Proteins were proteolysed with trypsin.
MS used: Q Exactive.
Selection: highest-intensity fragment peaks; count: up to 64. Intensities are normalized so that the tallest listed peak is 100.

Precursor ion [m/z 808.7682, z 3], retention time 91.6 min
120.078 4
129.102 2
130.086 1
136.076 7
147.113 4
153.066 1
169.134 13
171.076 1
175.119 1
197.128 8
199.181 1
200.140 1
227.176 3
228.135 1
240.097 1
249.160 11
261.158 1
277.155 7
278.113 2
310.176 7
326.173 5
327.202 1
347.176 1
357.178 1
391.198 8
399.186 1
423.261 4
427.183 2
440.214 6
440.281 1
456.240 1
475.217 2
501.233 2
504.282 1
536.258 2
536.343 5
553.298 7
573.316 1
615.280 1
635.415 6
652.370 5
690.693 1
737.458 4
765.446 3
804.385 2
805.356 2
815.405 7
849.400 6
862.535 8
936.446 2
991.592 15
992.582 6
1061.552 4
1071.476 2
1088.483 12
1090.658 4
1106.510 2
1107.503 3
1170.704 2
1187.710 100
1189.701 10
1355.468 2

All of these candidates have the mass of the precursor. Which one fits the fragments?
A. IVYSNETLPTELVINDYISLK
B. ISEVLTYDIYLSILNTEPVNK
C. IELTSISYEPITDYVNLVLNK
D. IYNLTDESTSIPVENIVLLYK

Answer: D
The matched b and y ions number 1 for A, 2 for B, 2 for C and 14 for D.

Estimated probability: 0.99
Explained peaks:
| m/z | ion |
|---|---|
| 147.113 | y(1) |
| 310.176 | y(2) |
| 423.261 | y(3) |
| 536.343 | y(4) |
| 635.415 | y(5) |
| 862.535 | y(7) |
| 991.592 | y(8) |
| 1090.658 | y(9) |
| 1187.710 | y(10) |
| 277.155 | b(2) |
| 391.198 | b(3) |
| 504.282 | b(4) |
| 849.400 | b(7) |
| 936.446 | b(8) |
| 129.102 | y(1)-H2O |
| 130.086 | y(1)-NH3 |
| 1106.510 | b(10)-H2O |
| 249.160 | a(2) |
| 169.134 | internal PV-CO |
| 197.128 | internal PV |
| 199.181 | internal LL-CO |
| 200.140 | internal NL-CO |
| 227.176 | internal LL |
| 228.135 | internal NL |
| 278.113 | internal YN |
| 326.173 | internal PVE |
| 327.202 | internal NIV |
| 357.178 | internal ENI |
| 440.214 | internal PVEN |
| 553.298 | internal PVENI |
| 652.370 | internal PVENIV |
| 136.076 | immonium Y |